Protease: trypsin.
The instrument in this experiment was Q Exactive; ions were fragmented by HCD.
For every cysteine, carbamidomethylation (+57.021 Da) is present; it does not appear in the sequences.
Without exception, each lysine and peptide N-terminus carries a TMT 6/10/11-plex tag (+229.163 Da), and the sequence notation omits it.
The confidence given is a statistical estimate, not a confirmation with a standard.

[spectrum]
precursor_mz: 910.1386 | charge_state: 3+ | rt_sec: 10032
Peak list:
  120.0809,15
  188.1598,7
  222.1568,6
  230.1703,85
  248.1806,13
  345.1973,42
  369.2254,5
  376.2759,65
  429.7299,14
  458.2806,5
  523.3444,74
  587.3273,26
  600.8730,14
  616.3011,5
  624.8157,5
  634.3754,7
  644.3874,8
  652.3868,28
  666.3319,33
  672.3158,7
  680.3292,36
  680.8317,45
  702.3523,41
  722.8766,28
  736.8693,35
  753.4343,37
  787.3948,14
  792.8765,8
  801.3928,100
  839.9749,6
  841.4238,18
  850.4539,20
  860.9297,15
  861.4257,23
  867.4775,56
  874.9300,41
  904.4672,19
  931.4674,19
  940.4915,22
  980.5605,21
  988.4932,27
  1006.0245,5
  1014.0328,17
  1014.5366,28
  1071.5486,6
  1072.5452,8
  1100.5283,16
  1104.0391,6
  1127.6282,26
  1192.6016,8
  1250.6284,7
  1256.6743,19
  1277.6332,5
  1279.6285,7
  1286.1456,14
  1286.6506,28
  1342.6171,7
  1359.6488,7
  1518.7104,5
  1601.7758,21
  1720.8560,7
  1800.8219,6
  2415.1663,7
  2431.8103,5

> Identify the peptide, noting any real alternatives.
DLEDRVCNQIEFLNTEFK (0.99)

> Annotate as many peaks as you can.
120.08: immonium F; 230.17: cleaved tag; 345.20: b1; 376.28: y1; 429.73: b5 2+; 458.28: b2; 523.34: y2; 587.33: b3; 616.30: b8 2+; 634.38: y3-H2O; 652.39: y3; 680.33: b9 2+; 680.83: b9 2+ M+1; 702.35: b4; 736.87: b10 2+; 753.43: y4; 792.88: b11-NH3 2+; 801.39: b11 2+; 841.42: b5-NH3; 850.45: y5-NH3; 867.48: y5; 874.93: b12 2+; 904.47: prec-NH3 3+; 931.47: b13 2+; 940.49: b6-NH3; 980.56: y6; 988.49: b14 2+; 1014.03: y14 2+; 1014.54: y14 2+ M+1; 1071.55: y15 2+; 1100.53: b7-NH3; 1127.63: y7; 1192.60: y17 2+; 1256.67: y8; 1342.62: b9-NH3; 1359.65: b9; 1601.78: b11

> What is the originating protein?
Interferon-induced protein with tetratricopeptide repeats 3 (IFIT3, O14879), residues 33 to 50.